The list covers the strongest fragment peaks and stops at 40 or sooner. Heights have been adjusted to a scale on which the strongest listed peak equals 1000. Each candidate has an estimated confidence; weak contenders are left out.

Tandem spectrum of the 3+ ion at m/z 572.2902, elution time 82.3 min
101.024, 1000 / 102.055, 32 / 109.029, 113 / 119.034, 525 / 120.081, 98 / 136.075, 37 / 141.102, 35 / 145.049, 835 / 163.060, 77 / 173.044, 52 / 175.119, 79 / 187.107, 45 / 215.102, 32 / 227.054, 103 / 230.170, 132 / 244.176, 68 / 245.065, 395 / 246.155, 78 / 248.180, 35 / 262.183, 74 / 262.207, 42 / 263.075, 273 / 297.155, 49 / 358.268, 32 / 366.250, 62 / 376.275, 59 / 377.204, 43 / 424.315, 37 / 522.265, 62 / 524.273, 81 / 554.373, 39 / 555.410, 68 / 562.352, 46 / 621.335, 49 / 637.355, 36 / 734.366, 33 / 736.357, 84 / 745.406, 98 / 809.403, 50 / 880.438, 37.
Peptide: [TMT6plex]-M[Oxidation]FLGDAVDVFEAR (90%)
PTMs: a TMT 6/10/11-plex tag on the N-terminus and oxidation on M1
Chemical formula: C74[13C]4H120N17[15N]O23S
Precursor mass error: -6.5 ppm
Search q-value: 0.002
Neutral mass: 1713.849 Da
Residues the ladder does not order: G4-D5, F10-E11
Ion assignments:
230.17 intact tag
745.41 b_5-CH4SO
120.08 imm(F)
736.36 y_6
524.27 b_2
175.12 y_1
246.16 y_2
522.27 y_4
809.40 b_5
621.34 y_5
377.20 b_1
880.44 b_6
637.36 b_3
102.06 imm(E)

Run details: Source species: Mus musculus. Proteins were cut into peptides with trypsin. Which instrument and fragmentation? Q Exactive Plus and HCD.